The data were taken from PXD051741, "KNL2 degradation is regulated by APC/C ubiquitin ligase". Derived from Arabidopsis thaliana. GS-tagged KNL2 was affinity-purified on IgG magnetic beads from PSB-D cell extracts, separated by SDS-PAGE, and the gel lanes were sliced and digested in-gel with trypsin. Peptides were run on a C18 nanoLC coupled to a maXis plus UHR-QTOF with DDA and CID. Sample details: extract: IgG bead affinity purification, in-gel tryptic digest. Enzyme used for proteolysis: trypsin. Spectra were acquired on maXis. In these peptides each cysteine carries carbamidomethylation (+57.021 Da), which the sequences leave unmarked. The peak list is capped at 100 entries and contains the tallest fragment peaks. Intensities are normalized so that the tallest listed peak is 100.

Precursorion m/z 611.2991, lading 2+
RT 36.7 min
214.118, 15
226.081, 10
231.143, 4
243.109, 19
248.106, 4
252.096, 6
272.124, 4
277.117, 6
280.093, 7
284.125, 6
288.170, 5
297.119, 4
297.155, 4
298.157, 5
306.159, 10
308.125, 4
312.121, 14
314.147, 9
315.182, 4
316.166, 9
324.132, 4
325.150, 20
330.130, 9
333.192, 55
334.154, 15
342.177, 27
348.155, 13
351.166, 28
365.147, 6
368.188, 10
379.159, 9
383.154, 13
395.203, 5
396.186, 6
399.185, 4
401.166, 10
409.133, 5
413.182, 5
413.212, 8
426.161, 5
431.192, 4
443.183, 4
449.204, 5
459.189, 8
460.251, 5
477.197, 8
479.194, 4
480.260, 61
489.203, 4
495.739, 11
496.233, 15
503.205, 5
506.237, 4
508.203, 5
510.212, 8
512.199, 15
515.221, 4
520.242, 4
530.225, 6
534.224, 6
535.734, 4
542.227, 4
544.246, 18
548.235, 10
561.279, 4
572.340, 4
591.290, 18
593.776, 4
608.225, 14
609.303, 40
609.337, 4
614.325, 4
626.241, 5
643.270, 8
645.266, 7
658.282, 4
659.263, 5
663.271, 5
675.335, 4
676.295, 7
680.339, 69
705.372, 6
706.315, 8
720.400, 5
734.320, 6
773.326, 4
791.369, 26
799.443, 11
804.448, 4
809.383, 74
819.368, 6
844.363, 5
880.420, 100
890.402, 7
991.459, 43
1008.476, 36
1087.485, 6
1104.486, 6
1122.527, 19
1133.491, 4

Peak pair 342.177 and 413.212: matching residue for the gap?
Gap: 71.035 | Match: alanine (A) | Residue mass: 71.037

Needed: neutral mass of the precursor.
Taking the proton mass 1.00728 off the m/z and then multiplying by 2 gives 1220.584 Da.

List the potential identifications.
VNQAEAEFWK, probability 99%

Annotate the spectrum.
214.118 is b_2 | 243.109 is int NQ | 272.124 is int AEA | 277.117 is int EF | 306.159 is int FW-CO | 312.121 is int EAE-H2O | 314.147 is int NQA | 315.182 is y_2-H2O | 316.166 is y_2-NH3 | 325.150 is b_3-NH3 | 330.130 is int EAE | 333.192 is y_2 | 334.154 is int FW | 342.177 is b_3 | 348.155 is int AEF | 395.203 is b_4-H2O | 396.186 is b_4-NH3 | 401.166 is int AEAE | 413.212 is b_4 | 477.197 is int EAEF | 480.260 is y_3 | 495.739 is y_8-H2O²⁺ | 496.233 is y_8-NH3²⁺ | 591.290 is y_4-H2O | 609.303 is y_4 | 680.339 is y_5 | 791.369 is y_6-H2O | 809.383 is y_6 | 880.420 is y_7 | 991.459 is y_8-NH3 | 1008.476 is y_8 | 1122.527 is y_9

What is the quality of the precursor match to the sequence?
+0.9 ppm, based on a calculated m/z of 611.2986.

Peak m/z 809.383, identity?
The ion y_6 accounts for m/z 809.383: the last 6 residues (EAEFWK), charge 1+.

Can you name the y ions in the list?
y2, y3, y4, y5, y6, y7, y8 and y9.